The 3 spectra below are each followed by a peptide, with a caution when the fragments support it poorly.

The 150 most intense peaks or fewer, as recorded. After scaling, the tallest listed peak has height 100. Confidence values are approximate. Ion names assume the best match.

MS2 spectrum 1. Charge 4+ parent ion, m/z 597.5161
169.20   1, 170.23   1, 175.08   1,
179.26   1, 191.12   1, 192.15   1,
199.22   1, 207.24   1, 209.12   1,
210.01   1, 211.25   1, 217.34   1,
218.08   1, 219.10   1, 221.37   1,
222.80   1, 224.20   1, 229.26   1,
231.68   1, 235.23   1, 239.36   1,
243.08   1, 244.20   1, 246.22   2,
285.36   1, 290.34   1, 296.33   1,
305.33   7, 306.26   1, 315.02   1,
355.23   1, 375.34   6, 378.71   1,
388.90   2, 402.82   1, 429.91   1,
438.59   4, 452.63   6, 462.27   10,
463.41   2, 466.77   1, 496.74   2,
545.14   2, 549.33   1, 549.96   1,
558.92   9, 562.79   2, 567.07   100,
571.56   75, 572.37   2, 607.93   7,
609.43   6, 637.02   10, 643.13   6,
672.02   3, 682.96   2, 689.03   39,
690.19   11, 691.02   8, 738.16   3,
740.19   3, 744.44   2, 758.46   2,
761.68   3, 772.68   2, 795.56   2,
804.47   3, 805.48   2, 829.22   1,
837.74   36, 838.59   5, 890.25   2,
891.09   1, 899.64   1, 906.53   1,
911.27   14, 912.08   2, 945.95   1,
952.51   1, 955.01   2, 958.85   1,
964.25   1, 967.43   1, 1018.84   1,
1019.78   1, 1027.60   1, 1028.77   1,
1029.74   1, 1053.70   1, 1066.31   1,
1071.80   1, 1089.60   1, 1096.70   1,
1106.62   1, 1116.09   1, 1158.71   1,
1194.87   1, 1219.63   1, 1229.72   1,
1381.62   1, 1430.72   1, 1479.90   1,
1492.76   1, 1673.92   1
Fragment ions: 246.22 -> y(2); 305.33 -> y(5)++; 375.34 -> y(3); 452.63 -> b(7)++; 462.27 -> y(4); 463.41 -> y(4) isotope; 609.43 -> y(5); 804.47 -> b(6); 805.48 -> b(6) isotope
Candidates:
#1 AFVHWYVGEGM(cam)EEGEFSEAR - 15%
#2 AFVHWYVGEGME(cam)EGEFSEAR - 10%
#3 AFVHWYVGEGMEE(cam)GEFSEAR - 10%
Too few site-determining ions to place the modification firmly.
Measured neutral mass: 2386.035 Da

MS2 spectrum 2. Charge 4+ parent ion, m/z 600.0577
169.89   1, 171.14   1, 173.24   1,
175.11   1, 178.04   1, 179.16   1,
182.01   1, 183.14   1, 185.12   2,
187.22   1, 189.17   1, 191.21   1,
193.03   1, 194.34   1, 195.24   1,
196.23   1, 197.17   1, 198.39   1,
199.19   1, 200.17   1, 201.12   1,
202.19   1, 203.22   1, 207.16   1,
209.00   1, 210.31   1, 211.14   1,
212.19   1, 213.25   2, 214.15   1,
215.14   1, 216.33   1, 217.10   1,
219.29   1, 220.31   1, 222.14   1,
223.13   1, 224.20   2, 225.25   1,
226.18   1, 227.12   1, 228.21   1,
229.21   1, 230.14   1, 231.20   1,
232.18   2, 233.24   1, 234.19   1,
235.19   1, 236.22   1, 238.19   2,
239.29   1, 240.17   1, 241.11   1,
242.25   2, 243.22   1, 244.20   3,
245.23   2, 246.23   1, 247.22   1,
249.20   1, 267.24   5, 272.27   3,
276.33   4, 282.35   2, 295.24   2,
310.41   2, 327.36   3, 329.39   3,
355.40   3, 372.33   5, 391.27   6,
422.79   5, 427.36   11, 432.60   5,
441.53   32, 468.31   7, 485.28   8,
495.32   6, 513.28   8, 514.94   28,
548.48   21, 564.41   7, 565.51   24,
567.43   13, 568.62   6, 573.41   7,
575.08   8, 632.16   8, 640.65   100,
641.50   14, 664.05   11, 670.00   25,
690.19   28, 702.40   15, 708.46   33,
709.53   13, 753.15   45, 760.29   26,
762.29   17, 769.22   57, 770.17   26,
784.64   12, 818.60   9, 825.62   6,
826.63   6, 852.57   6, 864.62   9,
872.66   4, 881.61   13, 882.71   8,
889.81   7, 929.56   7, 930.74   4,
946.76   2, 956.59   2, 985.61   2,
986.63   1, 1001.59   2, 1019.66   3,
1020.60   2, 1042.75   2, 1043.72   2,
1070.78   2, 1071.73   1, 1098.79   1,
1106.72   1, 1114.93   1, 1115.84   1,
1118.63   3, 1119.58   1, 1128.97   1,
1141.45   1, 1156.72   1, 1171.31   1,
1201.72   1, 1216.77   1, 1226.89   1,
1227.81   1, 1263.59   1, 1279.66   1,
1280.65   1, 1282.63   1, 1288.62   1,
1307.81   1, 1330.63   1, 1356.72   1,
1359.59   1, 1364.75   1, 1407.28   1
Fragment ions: 276.33 -> b(2); 391.27 -> b(3); 513.28 -> y(14)+++; 548.48 -> y(9)++ or b(15)+++; 575.08 -> y(10)-H2O++; 640.65 -> y(11)++; 670.00 -> y(18)+++; 690.19 -> y(12)++; 708.46 -> y(19)+++; 760.29 -> y(14)-H2O++ or y(14)-NH3++; 762.29 -> b(6); 769.22 -> y(14)++; 818.60 -> y(15)++; 852.57 -> y(7); 1118.63 -> b(10); 1119.58 -> b(10) isotope
Candidates:
#1 FKDPNC(cam)VGTVLASRPH(cam)TLDGR - 45%
#2 FKDPNC(cam)VGTVLASRPHTLD(cam)GR - 25%
Too few site-determining ions to place the modification firmly.
Measured neutral mass: 2396.202 Da

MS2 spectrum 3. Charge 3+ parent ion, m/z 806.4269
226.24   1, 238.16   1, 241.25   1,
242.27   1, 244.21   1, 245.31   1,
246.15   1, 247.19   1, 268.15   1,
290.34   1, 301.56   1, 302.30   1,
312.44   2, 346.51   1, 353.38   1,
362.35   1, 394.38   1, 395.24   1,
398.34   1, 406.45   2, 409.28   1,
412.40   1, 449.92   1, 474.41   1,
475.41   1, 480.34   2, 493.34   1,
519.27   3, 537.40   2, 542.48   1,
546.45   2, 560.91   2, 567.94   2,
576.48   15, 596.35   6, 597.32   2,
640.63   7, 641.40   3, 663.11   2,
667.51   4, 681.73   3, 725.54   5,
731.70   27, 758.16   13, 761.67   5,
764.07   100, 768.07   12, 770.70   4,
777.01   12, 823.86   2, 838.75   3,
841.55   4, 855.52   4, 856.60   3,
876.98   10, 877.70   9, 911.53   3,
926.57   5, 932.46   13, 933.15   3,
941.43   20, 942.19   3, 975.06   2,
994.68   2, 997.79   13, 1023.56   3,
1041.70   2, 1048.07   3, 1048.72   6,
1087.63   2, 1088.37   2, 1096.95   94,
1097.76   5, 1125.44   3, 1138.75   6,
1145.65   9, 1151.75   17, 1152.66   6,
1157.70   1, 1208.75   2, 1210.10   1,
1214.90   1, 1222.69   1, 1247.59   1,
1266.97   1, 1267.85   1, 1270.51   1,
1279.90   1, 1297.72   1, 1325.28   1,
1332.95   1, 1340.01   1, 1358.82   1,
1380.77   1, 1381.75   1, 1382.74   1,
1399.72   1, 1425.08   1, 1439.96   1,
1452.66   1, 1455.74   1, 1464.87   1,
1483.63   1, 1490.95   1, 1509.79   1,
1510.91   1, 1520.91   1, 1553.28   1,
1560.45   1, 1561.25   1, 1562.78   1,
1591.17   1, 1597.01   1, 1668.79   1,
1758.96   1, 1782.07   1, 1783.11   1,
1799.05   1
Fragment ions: 576.48 -> y(12)++; 596.35 -> y(6); 597.32 -> y(6) isotope; 640.63 -> y(13)++; 667.51 -> y(7); 731.70 -> y(22)+++; 764.07 -> y(23)+++; 768.07 -> y(16)-H2O++; 777.01 -> y(16)++; 841.55 -> y(17)++; 855.52 -> y(9); 856.60 -> y(9) isotope; 876.98 -> y(18)++; 911.53 -> b(18)++; 926.57 -> y(10); 932.46 -> y(19)-H2O++ or y(19)-NH3++; 941.43 -> y(19)++; 997.79 -> y(20)++; 1048.07 -> y(21)++; 1096.95 -> y(22)++; 1138.75 -> b(11); 1151.75 -> y(12); 1152.66 -> y(12) isotope
Candidates:
#1 (cam)-APPTLQAETATKPQATSAPSPAPK - 65%
Measured neutral mass: 2416.259 Da

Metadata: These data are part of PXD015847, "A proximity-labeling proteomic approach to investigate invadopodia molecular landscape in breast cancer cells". The specimen is from Homo sapiens. BioID proximity biotinylation was used to map the in-cell neighbours of the invadopodia protein Tks5 in MDA-MB-231 breast cancer cells seeded on gelatin. Biotinylated proteins captured from cells expressing full-length Tks5-BirA*, PX-domain-deleted Tks5-BirA* (short form, not localized to invadopodia) or BirA* alone were compared by label-free quantification, with biological duplicates each injected three times. Sample details: strain: MDA-MB-231; material: cells; extract: avidin pulldown of biotinylated proteins. Proteins were cut into peptides with trypsin. The mass spectrometer used for acquisition was LTQ Orbitrap Velos. Fragment m/z values are accurate only to about 0.5.